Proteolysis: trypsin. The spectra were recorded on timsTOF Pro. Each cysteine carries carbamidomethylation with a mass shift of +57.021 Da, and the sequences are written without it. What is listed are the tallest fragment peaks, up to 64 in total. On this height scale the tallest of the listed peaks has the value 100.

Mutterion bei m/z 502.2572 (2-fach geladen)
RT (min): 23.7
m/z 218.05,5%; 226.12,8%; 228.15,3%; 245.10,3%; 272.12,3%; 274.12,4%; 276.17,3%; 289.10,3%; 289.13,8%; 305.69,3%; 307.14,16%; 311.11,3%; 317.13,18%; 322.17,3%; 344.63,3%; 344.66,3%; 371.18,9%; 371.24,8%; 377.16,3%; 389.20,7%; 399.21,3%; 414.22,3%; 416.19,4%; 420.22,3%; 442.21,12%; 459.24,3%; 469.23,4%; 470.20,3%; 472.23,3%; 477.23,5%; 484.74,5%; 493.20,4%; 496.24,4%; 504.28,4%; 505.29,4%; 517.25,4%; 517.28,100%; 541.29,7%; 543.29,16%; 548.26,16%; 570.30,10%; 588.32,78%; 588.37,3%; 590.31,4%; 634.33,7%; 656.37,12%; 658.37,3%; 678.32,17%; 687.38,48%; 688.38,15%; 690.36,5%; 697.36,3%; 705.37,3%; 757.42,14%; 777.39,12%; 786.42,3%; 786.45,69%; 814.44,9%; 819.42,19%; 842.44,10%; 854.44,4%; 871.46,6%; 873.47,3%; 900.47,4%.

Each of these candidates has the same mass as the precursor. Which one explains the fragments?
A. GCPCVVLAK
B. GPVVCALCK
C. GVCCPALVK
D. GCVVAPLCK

Which one? D, GCVVAPLCK. Matching the b and y ions to the spectrum gives 1 for A, 3 for B, 2 for C and 9 for D.

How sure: firm, 99%
Fragment assignments: y2 307.14, y3 420.22, y4 517.28, y5 588.32, y6 687.38, y7 786.45, b2 218.05, b3 317.13, b4 416.19, b7 697.36, b5-H2O 469.23, a3 289.13, internal LC 274.12, internal APLC 442.21